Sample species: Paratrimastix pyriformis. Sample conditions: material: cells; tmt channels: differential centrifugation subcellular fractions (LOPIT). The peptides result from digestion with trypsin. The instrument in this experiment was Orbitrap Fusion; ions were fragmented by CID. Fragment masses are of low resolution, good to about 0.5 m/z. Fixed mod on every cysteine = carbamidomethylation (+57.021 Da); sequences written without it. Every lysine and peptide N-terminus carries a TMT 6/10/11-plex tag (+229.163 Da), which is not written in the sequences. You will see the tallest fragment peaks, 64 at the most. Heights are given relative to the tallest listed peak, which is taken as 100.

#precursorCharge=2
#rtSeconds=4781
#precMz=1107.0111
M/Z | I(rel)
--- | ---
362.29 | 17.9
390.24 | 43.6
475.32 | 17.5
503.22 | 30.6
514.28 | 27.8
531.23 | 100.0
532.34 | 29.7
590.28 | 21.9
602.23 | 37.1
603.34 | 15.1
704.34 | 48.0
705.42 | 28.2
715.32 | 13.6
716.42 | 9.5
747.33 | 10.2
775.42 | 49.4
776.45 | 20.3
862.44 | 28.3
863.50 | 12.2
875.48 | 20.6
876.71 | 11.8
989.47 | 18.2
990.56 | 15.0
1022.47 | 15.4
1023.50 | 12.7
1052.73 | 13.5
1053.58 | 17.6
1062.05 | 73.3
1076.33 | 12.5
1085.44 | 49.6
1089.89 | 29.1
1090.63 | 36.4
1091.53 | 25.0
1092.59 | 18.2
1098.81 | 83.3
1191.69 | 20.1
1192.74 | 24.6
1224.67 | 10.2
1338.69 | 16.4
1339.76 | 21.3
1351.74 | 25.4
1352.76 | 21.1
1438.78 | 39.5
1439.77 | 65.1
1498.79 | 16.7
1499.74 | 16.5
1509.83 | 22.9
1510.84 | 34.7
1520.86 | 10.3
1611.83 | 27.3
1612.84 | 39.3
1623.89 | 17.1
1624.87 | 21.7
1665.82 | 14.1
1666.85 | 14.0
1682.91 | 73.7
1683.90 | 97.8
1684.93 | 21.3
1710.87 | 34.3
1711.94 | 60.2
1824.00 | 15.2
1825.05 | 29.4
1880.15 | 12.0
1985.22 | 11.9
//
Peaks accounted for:
531.23  y_4
602.23  y_5
715.32  y_6
875.48  y_7
989.47  y_8
1090.63  y_9
1191.69  y_10
1351.74  y_11
1438.78  y_12
1509.83  y_13
1623.89  y_14
1710.87  y_15
1824.00  y_16
390.24  b_1
503.22  b_2
590.28  b_3
704.34  b_4
775.42  b_5
862.44  b_6
1022.47  b_7
1224.67  b_9
1338.69  b_10
1498.79  b_11
1611.83  b_12
1682.91  b_13
514.28  y_4-NH3
1665.82  b_13-NH3
362.29  a_1
475.32  a_2
747.33  a_5
532.34  y_4 13C
603.34  y_5 13C
705.42  b_4 13C
776.45  b_5 13C
863.50  b_6 13C
1023.50  b_7 13C
1091.53  y_9 13C
1352.76  y_11 13C
1499.74  b_11 13C
1666.85  b_13-NH3 13C
Assignment: CISNASCTTNCLAPVCR
Reliability: 99%
Other candidates: -
Monoisotopic mass: 2212.0060 Da
Mass error: +0.7 ppm
Share of listed intensity explained: 58%
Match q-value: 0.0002
Neutral mass: 2212.008 Da